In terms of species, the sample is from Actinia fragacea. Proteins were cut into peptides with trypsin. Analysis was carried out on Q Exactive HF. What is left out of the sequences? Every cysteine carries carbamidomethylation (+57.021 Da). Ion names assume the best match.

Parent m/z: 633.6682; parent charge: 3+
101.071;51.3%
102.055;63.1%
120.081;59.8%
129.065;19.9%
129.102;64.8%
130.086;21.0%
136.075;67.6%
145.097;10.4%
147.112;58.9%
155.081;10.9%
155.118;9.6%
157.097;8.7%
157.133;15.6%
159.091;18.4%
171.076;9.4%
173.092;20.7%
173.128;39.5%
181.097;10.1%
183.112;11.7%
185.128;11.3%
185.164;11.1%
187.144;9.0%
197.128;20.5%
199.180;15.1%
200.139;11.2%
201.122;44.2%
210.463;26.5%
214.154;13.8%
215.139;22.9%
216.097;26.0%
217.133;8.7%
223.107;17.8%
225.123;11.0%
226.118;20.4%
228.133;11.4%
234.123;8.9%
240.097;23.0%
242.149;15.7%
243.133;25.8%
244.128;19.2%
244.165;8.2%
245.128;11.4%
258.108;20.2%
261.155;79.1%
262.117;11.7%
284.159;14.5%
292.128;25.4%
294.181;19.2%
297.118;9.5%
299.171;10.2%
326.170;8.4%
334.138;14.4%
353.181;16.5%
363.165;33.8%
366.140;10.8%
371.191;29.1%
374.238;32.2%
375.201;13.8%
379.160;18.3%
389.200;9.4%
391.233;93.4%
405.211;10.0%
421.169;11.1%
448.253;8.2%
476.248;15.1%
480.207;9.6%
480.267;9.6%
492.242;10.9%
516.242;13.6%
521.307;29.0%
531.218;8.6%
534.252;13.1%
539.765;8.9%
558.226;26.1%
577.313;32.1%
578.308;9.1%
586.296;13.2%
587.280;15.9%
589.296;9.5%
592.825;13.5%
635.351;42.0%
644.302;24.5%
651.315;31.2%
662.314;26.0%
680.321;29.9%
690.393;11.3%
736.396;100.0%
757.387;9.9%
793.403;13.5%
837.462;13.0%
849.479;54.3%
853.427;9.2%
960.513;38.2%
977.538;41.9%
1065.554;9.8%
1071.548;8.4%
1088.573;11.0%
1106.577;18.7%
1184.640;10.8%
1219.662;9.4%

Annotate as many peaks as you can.
736.396: y6
261.155: y2
136.075: immonium Y
129.102: y1-H2O
102.055: immonium E
120.081: immonium F
147.112: y1
849.479: y7
101.071: immonium Q
201.122: b2
635.351: y5
977.538: y8
173.128: a2
960.513: y8-NH3
363.165: int(TNF)
374.238: y3
680.321: b6
371.191: b4-H2O
521.307: y4
662.314: b6-H2O
216.097: int(TN)
243.133: int(LE)
292.128: int(YQ)
240.097: int(EQ-H2O)
215.139: int(LT)
130.086: y1-NH3
197.128: int(LT-H2O)
258.108: int(EQ)
244.128: y2-NH3
1106.577: y9
379.160: int(SYQ)
242.149: int(QL)
476.248: int(LTNF)
284.159: b3-H2O
214.154: int(QL-CO)
375.201: int(NFI)
793.403: b7
534.252: b5-H2O
183.112: b2-H2O
262.117: int(NF)
228.133: int(IN)
200.139: int(IN-CO)
1088.573: y9-H2O
225.123: int(LE-H2O)
492.242: int(SYQL)
405.211: int(YQL)
480.207: int(TSYQ)
480.267: y8-H2O++
389.200: b4
1219.662: y10
187.144: int(LT-CO)
234.123: int(NF-CO)

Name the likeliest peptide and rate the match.
LSTSYQLEQLTNFINK - firm, 99%

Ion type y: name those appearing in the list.
y1, y2, y3, y4, y5, y6, y7, y8, y9 and y10.